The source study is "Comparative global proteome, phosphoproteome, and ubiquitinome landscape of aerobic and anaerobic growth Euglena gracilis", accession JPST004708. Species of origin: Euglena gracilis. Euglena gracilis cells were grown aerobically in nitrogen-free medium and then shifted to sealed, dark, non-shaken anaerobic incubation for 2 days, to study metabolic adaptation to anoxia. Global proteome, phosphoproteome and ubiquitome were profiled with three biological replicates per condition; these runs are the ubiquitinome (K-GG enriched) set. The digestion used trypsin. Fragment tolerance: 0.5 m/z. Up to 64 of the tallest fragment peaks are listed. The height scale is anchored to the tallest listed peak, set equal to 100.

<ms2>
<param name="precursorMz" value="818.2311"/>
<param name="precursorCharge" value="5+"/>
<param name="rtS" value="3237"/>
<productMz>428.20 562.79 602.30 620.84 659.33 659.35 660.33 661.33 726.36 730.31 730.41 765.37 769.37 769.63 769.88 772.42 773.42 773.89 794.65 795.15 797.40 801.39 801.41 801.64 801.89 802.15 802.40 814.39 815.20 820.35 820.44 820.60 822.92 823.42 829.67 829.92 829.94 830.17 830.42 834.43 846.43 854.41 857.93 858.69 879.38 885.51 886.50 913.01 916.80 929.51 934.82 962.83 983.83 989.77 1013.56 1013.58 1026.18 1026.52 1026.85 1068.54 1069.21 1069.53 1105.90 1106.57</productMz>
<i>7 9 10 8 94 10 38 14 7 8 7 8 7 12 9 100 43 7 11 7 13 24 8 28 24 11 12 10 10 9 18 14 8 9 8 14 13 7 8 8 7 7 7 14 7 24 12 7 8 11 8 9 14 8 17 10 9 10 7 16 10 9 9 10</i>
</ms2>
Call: MPNIYNSLLIEGKTESGDRLKVVC[Carbamidomethyl]EVQQLLGDNVVR
Conf.: 90%
Close rivals: -
Mods: carbamidomethylation on C24 | Molecular formula: C176H296N50O57S2 | Monoisotopic mass: 4086.1242 Da | Explained intensity: 36% | Cleavages seen: 8 of 35 | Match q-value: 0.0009 | Protein match: ATP synthase subunit beta, chloroplastic (atpB, P31476) | Position in protein: 29-64
Explained peaks: y5 (602.30), y6 (659.33), y7 (772.42), y8 (885.51), y9 (1013.56), y11 2+ (620.84), y13 2+ (765.37), b7 (820.35), a4 (428.20), y7 isotope (773.42), y8 isotope (886.50)